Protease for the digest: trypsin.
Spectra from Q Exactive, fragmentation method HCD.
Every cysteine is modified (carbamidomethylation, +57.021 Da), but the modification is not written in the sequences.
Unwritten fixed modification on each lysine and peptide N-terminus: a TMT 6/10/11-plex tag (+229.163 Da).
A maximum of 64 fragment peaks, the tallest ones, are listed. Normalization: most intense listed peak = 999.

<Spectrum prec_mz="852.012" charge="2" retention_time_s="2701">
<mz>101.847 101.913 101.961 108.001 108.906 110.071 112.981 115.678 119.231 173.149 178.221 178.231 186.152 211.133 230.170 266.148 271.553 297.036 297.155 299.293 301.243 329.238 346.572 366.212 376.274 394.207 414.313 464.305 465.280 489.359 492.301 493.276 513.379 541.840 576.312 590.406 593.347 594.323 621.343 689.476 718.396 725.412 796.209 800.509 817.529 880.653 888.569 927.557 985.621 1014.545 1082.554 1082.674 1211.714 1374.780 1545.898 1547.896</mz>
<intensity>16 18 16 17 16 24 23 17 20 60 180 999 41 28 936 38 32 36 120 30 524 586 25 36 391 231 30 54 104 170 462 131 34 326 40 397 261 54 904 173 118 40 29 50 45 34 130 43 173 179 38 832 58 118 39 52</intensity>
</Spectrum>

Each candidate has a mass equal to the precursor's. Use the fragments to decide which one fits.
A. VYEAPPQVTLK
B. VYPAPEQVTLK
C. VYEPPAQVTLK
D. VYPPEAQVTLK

C, that is, VYEPPAQVTLK. Looking at matched b and y ions, we get 13 for A, 10 for B, 16 for C and 11 for D.

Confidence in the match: very high, 99%
Fragment ions:
cleaved tag 230.170
b(3) 621.343
y(8) 1082.674
b(1) 329.238
a(1) 301.243
b(2) 492.301
y(3) 590.406
y(1) 376.274
y(8)^2+ 541.840
a(3) 593.347
internal PPAQ 394.207
b(7) 1014.545
y(4) 689.476
y(7) 985.621
y(2) 489.359
internal PPAQV 493.276
y(6) 888.569
internal PAQ 297.155
y(10) 1374.780
b(4) 718.396
y(9) 1211.714
internal PPAQVT 594.323
a(2) 464.305
y(5)-NH3 800.509
y(5) 817.529
internal PPA 266.148